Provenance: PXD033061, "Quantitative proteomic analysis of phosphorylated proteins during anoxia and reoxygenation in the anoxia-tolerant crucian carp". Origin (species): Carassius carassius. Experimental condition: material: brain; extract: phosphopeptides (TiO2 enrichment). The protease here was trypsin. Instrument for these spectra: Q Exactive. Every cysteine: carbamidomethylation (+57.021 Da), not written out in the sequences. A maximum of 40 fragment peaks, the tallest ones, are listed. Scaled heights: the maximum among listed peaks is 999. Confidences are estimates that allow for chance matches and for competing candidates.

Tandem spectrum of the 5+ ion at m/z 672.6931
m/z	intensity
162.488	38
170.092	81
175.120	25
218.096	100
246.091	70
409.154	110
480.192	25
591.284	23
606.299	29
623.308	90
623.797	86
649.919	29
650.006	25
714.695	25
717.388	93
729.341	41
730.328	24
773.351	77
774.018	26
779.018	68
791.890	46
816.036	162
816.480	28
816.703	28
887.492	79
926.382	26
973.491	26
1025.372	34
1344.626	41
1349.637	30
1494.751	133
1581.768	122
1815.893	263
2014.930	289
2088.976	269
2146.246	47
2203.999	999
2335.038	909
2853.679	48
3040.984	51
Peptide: NMYAGGDSTQMN[+0.9840]GDTPHSGGQGGGGHAVGDELKR
Posterior probability: 40%
Could also be: something unlisted [60%]
Ions assigned: [(175.120, "y1"), (717.388, "y6"), (887.492, "y8"), (1494.751, "y16"), (1581.768, "y17"), (1815.893, "y19"), (2088.976, "y22"), (2203.999, "y23"), (2335.038, "y24"), (779.018, "y24+++"), (246.091, "b2"), (409.154, "b3"), (480.192, "b4"), (2014.930, "y21-NH3"), (218.096, "a2")]